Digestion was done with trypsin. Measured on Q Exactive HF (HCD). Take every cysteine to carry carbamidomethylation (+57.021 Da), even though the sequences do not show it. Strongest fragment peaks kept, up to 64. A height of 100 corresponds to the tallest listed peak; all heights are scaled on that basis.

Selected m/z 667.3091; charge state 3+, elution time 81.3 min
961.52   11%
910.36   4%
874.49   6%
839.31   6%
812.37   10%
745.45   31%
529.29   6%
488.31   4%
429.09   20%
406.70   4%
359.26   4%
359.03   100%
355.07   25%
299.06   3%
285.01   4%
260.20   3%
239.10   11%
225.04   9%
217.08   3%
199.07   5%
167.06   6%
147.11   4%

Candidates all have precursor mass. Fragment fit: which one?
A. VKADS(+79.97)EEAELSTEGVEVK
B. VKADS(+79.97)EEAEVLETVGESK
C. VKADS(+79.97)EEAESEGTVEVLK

Option C, VKADS(+79.97)EEAESEGTVEVLK. Compare the matched b and y ions: 4 for A, 4 for B and 9 for C.

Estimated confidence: very high
Peaks accounted for:
- y7, 745.45
- y9, 961.52
- b8-H3PO4, 812.37
- b7, 839.31
- y8, 874.49
- b8, 910.36
- y3, 359.26
- y4, 488.31
- b8-H3PO4++, 406.70
- y1, 147.11
- y2, 260.20